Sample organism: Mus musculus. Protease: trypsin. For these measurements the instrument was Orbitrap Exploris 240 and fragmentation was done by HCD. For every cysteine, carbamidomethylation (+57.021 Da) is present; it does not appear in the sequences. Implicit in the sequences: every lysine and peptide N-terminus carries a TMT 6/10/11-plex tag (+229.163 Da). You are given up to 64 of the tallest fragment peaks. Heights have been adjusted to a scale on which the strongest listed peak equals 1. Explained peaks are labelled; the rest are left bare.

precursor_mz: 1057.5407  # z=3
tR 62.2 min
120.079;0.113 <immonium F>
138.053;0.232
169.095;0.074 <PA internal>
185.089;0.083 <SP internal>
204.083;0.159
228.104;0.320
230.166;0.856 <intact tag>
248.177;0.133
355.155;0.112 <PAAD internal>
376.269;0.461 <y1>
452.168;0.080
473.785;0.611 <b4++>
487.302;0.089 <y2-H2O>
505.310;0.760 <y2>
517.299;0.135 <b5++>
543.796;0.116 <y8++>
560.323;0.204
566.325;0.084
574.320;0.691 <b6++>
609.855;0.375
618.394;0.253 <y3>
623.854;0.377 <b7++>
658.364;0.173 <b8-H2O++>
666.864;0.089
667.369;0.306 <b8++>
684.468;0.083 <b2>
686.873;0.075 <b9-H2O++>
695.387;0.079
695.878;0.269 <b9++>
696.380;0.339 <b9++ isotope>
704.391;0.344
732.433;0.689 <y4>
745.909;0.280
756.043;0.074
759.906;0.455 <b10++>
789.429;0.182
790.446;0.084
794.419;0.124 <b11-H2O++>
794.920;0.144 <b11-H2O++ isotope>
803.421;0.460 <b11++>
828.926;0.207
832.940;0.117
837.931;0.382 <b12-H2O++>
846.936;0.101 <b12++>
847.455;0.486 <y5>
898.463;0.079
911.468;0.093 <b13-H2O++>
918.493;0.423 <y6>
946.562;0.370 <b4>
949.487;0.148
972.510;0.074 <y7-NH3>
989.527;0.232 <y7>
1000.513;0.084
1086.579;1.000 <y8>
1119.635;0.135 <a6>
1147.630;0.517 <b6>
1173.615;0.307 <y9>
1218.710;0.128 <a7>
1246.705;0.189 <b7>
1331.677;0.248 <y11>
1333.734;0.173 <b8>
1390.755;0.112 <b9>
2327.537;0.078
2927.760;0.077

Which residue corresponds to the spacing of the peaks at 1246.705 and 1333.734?
The gap comes to 87.029. The residue that fits is serine (S), residue mass 87.032.

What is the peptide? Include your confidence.
PKFDSNVSGQSSFGTSPAADNIEK
Reliability: secure

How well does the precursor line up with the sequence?
The m/z calculates to 1057.5573, so the error is -15.7 ppm.

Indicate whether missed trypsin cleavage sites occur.
Yes, 1; the enzyme did not cut after K2.